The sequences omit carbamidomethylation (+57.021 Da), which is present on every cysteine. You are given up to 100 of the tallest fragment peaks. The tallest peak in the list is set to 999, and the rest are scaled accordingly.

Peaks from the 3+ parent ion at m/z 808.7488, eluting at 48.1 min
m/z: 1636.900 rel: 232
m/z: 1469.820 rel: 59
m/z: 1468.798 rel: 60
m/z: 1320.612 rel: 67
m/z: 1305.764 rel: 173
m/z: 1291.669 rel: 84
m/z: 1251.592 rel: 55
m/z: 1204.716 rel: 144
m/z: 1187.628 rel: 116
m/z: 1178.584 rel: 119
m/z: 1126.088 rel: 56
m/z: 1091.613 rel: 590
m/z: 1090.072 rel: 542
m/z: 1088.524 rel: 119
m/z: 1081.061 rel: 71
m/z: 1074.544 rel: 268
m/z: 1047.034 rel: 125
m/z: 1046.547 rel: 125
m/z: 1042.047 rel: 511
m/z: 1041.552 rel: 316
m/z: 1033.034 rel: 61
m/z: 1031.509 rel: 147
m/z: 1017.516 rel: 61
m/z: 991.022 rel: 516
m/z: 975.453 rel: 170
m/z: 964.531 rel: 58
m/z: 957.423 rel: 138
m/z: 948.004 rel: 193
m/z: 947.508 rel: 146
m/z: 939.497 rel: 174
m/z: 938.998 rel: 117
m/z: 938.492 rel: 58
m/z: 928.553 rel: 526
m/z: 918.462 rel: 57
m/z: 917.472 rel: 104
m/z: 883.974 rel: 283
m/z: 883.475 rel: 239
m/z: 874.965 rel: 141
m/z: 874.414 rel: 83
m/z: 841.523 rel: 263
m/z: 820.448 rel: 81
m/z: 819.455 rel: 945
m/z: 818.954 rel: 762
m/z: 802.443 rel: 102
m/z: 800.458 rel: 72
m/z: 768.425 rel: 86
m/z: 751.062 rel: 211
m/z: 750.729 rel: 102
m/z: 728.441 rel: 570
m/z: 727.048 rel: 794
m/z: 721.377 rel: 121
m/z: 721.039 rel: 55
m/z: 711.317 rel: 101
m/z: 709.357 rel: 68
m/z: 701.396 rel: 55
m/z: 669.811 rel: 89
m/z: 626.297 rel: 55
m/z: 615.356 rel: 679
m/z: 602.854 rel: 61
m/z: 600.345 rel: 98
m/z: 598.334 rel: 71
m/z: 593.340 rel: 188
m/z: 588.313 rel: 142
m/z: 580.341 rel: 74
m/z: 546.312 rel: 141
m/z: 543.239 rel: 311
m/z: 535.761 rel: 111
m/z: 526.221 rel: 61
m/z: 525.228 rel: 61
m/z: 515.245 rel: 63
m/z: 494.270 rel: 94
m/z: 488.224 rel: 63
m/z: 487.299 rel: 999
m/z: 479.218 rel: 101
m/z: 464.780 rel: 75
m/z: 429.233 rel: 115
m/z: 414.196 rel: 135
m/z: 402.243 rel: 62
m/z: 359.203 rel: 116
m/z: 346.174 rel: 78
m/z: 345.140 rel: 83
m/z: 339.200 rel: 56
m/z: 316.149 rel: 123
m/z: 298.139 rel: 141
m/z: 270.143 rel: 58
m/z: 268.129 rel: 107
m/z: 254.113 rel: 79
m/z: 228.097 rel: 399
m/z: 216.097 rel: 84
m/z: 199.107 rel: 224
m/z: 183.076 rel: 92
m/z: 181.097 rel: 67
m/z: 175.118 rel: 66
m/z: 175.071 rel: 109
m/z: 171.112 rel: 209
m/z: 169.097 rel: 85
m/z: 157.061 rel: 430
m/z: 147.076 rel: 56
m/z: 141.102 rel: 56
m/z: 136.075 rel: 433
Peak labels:
* 487.30 = y(4)
* 615.36 = y(5)
* 728.44 = y(6)
* 841.52 = y(7)
* 928.55 = y(8)
* 464.78 = y(8) 2+
* 1091.61 = y(9)
* 546.31 = y(9) 2+
* 1204.72 = y(10)
* 602.85 = y(10) 2+
* 1305.76 = y(11)
* 1468.80 = y(12)
* 1636.90 = y(14)
* 818.95 = y(14) 2+
* 883.48 = y(15) 2+
* 947.51 = y(16) 2+
* 991.02 = y(17) 2+
* 1041.55 = y(18) 2+
* 1090.07 = y(19) 2+
* 727.05 = y(19) 3+
* 750.73 = y(20) 3+
* 175.07 = b(2)
* 598.33 = y(5)-NH3
* 874.97 = y(15)-NH3 2+
* 938.49 = y(16)-H2O 2+
* 939.00 = y(16)-NH3 2+
* 1033.03 = y(18)-NH3 2+
* 1081.06 = y(19)-H2O 2+
* 157.06 = b(2)-H2O
* 228.10 = b(3)-H2O
* 147.08 = a(2)
* 141.10 = AP-CO internal
* 169.10 = AP internal
* 171.11 = PT-CO internal
* 181.10 = PT-H2O internal
* 199.11 = PT internal
* 216.10 = SQ internal
* 270.14 = APT internal
* 298.14 = EPA internal
* 339.20 = IQP internal
* 345.14 = SQE internal
* 414.20 = PTSQ internal
* 543.24 = PTSQE internal
* 709.36 = PAYTLY internal
* 136.08 = imm. Y
* 751.06 = y(20) 3+ iso1
* 819.46 = y(14) 2+ iso1
* 883.97 = y(15) 2+ iso1
* 939.50 = y(16)-NH3 2+ iso1
* 948.00 = y(16) 2+ iso1
* 1042.05 = y(18) 2+ iso1
Putative IDs:
1) SSAPTSQEPAYTLYSLIQPSRK (confident)
Modifications: none; Elemental formula: C107H170N28O36; Precursor mass error: -3.6 ppm; Matched intensity: 74%; Bonds covered: 16 of 21; Protein: Natural killer cell receptor 2B4 (CD244, Q9BZW8); Location: 304-325; Residues the ladder does not order: P9-A10, P19-K22

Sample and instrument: The biological source of the sample is Homo sapiens. The experiment used HCD for fragmentation.